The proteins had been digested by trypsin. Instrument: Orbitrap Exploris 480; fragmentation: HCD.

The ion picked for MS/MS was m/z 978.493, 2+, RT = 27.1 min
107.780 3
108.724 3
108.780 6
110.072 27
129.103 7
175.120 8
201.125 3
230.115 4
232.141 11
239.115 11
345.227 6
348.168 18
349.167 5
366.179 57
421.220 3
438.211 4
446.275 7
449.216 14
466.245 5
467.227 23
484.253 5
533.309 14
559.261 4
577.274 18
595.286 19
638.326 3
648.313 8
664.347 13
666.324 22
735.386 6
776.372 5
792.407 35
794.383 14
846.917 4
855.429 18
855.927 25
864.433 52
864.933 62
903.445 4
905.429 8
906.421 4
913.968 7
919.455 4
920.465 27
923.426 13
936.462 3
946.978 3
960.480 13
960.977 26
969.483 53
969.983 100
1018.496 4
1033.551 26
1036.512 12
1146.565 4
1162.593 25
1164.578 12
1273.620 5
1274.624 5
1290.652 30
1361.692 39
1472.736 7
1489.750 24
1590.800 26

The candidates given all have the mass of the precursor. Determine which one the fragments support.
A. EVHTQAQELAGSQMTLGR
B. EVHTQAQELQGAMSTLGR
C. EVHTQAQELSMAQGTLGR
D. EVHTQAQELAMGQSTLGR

Answer: B
Tally of matched b and y ions: 22 for A, 25 for B, 20 for C and 22 for D.

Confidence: very strong, 99%
Peak identities: 175.12 -> y1 | 232.14 -> y2 | 345.23 -> y3 | 446.28 -> y4 | 533.31 -> y5 | 664.35 -> y6 | 735.39 -> y7 | 792.41 -> y8 | 920.47 -> y9 | 1033.55 -> y10 | 1162.59 -> y11 | 1290.65 -> y12 | 1361.69 -> y13 | 1489.75 -> y14 | 1590.80 -> y15 | 864.43 -> y16++ | 913.97 -> y17++ | 366.18 -> b3 | 467.23 -> b4 | 595.29 -> b5 | 666.32 -> b6 | 794.38 -> b7 | 923.43 -> b8 | 1036.51 -> b9 | 1164.58 -> b10 | 903.45 -> y9-NH3 | 1273.62 -> y12-NH3 | 1472.74 -> y14-NH3 | 855.43 -> y16-H2O++ | 855.93 -> y16-NH3++ | 348.17 -> b3-H2O | 449.22 -> b4-H2O | 577.27 -> b5-H2O | 648.31 -> b6-H2O | 776.37 -> b7-H2O | 1018.50 -> b9-H2O | 1146.57 -> b10-H2O | 1274.62 -> b12-H2O | 201.13 -> a2 | 638.33 -> a6 | 969.48 -> parent-H2O++ | 969.98 -> parent-NH3++ | 230.12 -> internal-TQ | 239.12 -> internal-HT | 438.21 -> internal-HTQA | 466.25 -> internal-VHTQ | 110.07 -> immonium H | 864.93 -> y16++ M+1